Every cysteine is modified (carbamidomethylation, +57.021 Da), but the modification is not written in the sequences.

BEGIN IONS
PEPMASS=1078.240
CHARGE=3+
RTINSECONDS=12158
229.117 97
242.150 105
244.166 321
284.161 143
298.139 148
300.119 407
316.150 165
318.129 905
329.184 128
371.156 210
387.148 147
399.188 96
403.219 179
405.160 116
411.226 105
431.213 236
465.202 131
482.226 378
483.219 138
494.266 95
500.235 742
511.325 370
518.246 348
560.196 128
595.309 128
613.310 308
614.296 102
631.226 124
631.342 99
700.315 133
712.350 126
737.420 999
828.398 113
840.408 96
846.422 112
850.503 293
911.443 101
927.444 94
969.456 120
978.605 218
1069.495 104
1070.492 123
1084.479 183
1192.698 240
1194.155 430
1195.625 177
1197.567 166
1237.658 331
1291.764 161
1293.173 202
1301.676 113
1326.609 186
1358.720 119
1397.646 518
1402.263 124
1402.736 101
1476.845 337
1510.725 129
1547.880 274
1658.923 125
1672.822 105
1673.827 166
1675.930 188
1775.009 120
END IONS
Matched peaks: 229.12 DL internal, 242.15 IQ internal, 244.17 y2, 298.14 DLS-H2O internal, 300.12 b3-H2O, 316.15 DLS internal, 318.13 b3, 329.18 SIQ internal, 371.16 PSAD internal, 403.22 a4, 431.21 b4, 500.24 b5-H2O, 511.33 y5, 518.25 b5, 737.42 y7, 846.42 b8, 850.50 y8, 978.61 y9, 1192.70 y11, 1194.16 y23 2+, 1237.66 y24 2+, 1291.76 y12, 1293.17 y25-NH3 2+, 1476.85 y14, 1547.88 y15, 1658.92 y16-NH3, 1675.93 y16, 1775.01 y17
Likeliest peptide: TTDLSIQSPSADLEVQAGQVDVKLPEGPLPK
Probability: 0.99
Bonds covered: 16 of 30 | Species: Homo sapiens | Precursor neutral mass: 3231.698 Da | Order not fixed by the main ion series: T1-D3, I6-Q7, P9-E14, G18-Q19, D21-V22, P25-E26, G27-L29, P30-K31

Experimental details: The sample derives from Homo sapiens. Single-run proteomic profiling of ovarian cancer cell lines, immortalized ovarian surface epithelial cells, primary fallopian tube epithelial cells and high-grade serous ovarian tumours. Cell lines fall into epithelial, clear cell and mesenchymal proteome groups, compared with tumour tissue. Sample conditions: material: cell line; strain: OVKATE. Protease for the digest: trypsin. The spectra were recorded with HCD fragmentation.